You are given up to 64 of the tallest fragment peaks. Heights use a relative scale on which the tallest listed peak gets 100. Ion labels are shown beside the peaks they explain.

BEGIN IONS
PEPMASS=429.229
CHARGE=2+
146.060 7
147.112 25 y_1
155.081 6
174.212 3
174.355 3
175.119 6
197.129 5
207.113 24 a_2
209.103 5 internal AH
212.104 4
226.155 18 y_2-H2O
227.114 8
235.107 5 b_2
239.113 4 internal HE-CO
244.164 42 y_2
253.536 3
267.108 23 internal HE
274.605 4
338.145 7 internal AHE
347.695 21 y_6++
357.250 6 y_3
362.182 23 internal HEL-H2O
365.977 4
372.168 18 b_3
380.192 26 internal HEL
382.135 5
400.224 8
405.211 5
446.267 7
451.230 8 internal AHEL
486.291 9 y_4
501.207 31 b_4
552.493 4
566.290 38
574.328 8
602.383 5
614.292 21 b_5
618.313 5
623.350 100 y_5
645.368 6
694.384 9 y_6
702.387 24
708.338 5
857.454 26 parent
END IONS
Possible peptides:
1. YAHELPK: 99%
Modified residues: none; Chemical formula: C40H60N10O11; Calculated mass: 856.4443 Da; Share of listed intensity explained: 72%; Source protein: Large ribosomal subunit protein uL18 (RPL5, P46777); Position in protein: 79-85; Precursor neutral mass: 856.443 Da

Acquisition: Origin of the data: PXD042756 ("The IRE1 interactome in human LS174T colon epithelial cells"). The sample was prepared from Homo sapiens. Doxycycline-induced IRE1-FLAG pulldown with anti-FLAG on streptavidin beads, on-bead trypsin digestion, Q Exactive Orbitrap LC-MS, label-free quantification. The sample: strain: LS174T; material: colon epithelial cell line. Digested with trypsin. Source instrument: Q Exactive. Note that fragments of known charge are reported as if singly charged.